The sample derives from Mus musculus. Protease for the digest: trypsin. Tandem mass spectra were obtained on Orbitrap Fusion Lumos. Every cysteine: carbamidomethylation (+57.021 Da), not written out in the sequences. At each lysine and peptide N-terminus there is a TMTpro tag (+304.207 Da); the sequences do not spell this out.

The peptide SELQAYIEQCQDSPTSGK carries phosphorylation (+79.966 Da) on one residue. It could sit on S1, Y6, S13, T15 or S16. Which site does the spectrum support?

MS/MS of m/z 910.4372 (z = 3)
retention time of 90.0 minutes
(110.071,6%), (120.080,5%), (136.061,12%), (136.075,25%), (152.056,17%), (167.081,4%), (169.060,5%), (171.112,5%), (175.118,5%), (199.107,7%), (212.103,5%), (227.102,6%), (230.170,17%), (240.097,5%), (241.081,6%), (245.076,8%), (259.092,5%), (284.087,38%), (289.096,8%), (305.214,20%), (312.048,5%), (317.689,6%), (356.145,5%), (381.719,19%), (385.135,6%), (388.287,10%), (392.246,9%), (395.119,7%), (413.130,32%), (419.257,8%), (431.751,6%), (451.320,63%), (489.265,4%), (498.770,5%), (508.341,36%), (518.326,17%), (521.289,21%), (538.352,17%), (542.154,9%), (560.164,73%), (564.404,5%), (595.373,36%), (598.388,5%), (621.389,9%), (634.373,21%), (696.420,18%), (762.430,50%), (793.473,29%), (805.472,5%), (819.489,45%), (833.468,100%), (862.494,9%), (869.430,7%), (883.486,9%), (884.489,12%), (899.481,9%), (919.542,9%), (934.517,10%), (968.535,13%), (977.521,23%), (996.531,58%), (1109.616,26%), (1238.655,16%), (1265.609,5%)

The modified residue is S13: SELQAYIEQCQDS(ph)PTSGK. The signal assigned to y4 at 696.420 and y5 at 793.473 is compatible with S13 and not with T15. Checked against y3 at 595.373, y4 at 696.420 and y5 at 793.473: S13 fits, no fit for S16. Placement on S13 fits b6 at 996.531, b7 at 1109.616 and b8 at 1238.655; placement on Y6 does not.

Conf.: high, 99%
Fragment annotation: b5 833.468, y1 451.320, b6 996.531, b4 762.430, y3 595.373, y2 508.341, y5 793.473, b7 1109.616, immonium Y 136.075, y7-98 977.521, b2 521.289, b3 634.373, whole tag 305.214, y4 696.420, b8 1238.655, a6 968.535, y6-98 862.494, b1 392.246, internal QC 289.096, internal PT 199.107, y6-98^2 431.751, y9-98 1265.609, a5 805.472, internal PT-28 171.112, y7-98^2 489.265